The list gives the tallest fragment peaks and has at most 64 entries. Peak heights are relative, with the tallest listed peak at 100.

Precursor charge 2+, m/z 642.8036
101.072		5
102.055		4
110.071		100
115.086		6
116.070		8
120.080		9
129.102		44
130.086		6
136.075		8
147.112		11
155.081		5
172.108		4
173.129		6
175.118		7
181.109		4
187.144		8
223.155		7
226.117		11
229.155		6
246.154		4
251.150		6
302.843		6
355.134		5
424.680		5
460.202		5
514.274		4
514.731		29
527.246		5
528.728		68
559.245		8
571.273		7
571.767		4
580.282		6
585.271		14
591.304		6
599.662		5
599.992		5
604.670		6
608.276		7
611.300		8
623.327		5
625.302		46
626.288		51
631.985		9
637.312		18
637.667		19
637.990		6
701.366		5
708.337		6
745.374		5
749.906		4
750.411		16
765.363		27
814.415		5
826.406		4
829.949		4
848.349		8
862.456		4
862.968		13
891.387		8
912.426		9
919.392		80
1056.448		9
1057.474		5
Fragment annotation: 116.07 [y1] | 229.16 [y2] | 912.43 [y9] | 559.25 [b5] | 848.35 [b8] | 424.68 [b8^2] | 919.39 [b9] | 460.20 [b9^2] | 1056.45 [b10] | 528.73 [b10^2] | 585.27 [b11^2] | 102.06 [imm(E)] | 110.07 [imm(H)]
Likeliest peptide: SREADSMAAHLP, probability 99%
Molecular formula: C52H85N17O19S; Calculated monoisotopic mass: 1283.5928 Da; Precursor mass error: -0.1 ppm; Explained intensity: 39%; Bonds covered: 6 of 11; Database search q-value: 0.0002; Taxon: Mus musculus

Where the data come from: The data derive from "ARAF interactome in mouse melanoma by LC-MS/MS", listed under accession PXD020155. The specimen is from Mus musculus. Conditions of this sample: strain: NRAS-mutated mouse melanoma cells; material: cultured melanoma cells; medium: HAM F-12 with 10% fetal bovine serum; extract: anti-ARAF immunoprecipitation, on-bead tryptic digest. Digestion enzyme: trypsin. The peptide ions were fragmented by HCD; the mass spectrometer was Q Exactive HF-X.